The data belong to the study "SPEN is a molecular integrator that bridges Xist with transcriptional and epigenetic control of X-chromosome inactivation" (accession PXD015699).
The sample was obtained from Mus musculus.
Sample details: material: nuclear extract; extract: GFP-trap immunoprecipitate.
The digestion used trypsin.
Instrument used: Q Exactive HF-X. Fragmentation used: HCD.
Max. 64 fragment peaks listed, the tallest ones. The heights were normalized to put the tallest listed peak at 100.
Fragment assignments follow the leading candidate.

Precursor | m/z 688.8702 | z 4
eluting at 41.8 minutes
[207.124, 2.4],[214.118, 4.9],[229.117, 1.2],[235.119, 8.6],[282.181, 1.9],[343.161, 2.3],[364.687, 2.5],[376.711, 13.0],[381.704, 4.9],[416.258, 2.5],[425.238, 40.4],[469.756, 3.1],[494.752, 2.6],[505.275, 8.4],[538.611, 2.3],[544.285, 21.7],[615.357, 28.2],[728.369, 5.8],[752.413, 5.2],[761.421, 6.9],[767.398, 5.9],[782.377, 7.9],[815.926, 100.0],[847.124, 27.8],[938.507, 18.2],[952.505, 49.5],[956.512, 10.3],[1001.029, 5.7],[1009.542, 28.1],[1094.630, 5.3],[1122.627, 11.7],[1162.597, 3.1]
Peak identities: {"416.258": "y3", "615.357": "y5", "752.413": "y6", "376.711": "y6++", "425.238": "y7++", "1162.597": "y10", "767.398": "y13++", "815.926": "y14++", "544.285": "y14+++", "956.512": "y17++", "761.421": "y20+++", "847.124": "y22+++", "214.118": "b3", "343.161": "b4", "728.369": "b7", "364.687": "b7++", "938.507": "b9", "469.756": "b9++", "1009.542": "b10", "505.275": "b10++", "1122.627": "b11", "952.505": "b18++", "1001.029": "b19++", "1094.630": "a11", "207.124": "int PH-CO", "229.117": "int VE", "235.119": "int PH", "282.181": "int LPA"}
Possible identities: {"GGVEQTRLPAIPTNRPSEPHAQLQR": "99%"}
Mods: none | Elemental formula: C117H194N40O37 | Calculated monoisotopic mass: 2751.4529 Da | Explained intensity: 96% | Cleavages seen: 14 of 24 | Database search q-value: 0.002 | Protein: Msx2-interacting protein (Spen, Q62504) | Protein positions: 3377-3401 | Species: Mus musculus | Specificity: one end was not made by the enzyme | Residues whose order the peaks leave open: G1-V3, T6-R7, T13-R15, P16-E18, A21-Q22, L23-R25